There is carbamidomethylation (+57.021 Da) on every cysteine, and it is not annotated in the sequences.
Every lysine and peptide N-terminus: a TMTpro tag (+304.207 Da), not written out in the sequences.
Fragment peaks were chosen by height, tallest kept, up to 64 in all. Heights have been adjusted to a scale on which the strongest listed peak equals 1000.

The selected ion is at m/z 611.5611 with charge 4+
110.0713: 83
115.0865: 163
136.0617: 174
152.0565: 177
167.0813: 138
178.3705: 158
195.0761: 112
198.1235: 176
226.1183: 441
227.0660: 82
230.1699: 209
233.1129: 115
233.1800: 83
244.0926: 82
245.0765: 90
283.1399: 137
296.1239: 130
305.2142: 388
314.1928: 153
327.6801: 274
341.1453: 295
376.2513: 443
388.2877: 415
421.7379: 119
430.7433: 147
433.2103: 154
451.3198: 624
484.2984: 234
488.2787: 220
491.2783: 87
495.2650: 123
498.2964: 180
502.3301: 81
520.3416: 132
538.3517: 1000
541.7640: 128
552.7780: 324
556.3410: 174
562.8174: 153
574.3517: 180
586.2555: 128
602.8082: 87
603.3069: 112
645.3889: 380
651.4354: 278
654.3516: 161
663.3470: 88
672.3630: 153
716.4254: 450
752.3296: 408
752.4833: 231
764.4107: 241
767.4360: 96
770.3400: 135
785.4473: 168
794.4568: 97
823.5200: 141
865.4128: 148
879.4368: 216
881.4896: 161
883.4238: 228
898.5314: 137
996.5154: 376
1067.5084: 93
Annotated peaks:
y2	233.1129
y4	794.4568
y5	881.4896
b1	376.2513
b3	574.3517
b4	645.3889
b5	716.4254
b7	996.5154
y8-NH3²⁺	602.8082
b3-H2O	556.3410
b7-H3PO4	898.5314
intact tag	305.2142
y8-NH3²⁺ iso1	603.3069
Sequence: APTAALS(+79.97)PEPQDSKEDV (prob. 98%)
PTMs: phosphorylation on S7
Elemental formula: C90[13C]14H170N21[15N]4O39P
Theoretical neutral mass: 2442.2176 Da
Intensity explained: 23%
Bonds covered: 8 of 16
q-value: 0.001
Precursor neutral mass: 2442.215 Da

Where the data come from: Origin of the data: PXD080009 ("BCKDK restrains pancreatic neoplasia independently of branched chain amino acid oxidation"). Biological source: Mus musculus. Experimental condition: material: pancreas tissue; extract: phosphopeptide enrichment (Fe-NTA). The enzyme used for digestion was trypsin. The mass spectrometer used was Orbitrap Fusion Lumos, with HCD as the fragmentation method.